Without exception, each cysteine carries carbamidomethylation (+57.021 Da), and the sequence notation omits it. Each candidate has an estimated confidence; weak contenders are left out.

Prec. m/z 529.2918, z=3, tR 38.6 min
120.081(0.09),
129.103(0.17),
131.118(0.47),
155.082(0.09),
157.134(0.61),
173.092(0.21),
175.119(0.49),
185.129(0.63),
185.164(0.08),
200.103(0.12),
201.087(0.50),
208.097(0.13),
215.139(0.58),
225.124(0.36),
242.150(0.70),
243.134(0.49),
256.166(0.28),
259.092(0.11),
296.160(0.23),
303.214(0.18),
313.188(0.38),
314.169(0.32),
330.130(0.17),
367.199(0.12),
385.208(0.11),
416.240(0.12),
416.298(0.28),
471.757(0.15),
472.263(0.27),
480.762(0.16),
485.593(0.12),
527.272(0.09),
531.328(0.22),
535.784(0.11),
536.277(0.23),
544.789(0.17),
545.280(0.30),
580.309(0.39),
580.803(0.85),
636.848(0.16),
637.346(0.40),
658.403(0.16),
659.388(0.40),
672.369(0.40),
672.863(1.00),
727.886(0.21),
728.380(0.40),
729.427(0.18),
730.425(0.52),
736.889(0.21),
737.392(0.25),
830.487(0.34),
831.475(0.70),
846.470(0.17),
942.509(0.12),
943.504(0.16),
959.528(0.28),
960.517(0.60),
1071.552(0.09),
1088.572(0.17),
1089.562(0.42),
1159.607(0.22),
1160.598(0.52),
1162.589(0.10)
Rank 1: IQALAEETAQN[Deamidated]LKR - firm
Mods: deamidation on N11 | Molecular formula: C67H116N20O24 | Calculated monoisotopic mass: 1584.8471 Da | Mass error: +4.1 ppm | Bond coverage: 13 of 13 | Order taken from the database: none
Annotation:
mz,ion
175.119,y1
303.214,y2
416.298,y3
531.328,y4
659.388,y5
730.425,y6
831.475,y7
416.240,y7^2
960.517,y8
480.762,y8^2
1089.562,y9
545.280,y9^2
1160.598,y10
580.803,y10^2
637.346,y11^2
672.863,y12^2
736.889,y13^2
242.150,b2
313.188,b3
942.509,y8-18
471.757,y8-18^2
1071.552,y9-18
536.277,y9-18^2
727.886,y13-18^2
728.380,y13-17^2
225.124,b2-17
296.160,b3-17
737.392,b7-18
155.082,internal-TA-18
157.134,internal-AL-28
173.092,internal-TA
185.129,internal-AL
200.103,internal-QA
201.087,internal-AE
256.166,internal-ALA
259.092,internal-EE
330.130,internal-AEE
385.208,internal-ALAE

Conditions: Source species: Homo sapiens. The proteins had been digested by trypsin. Tandem mass spectra were obtained by HCD.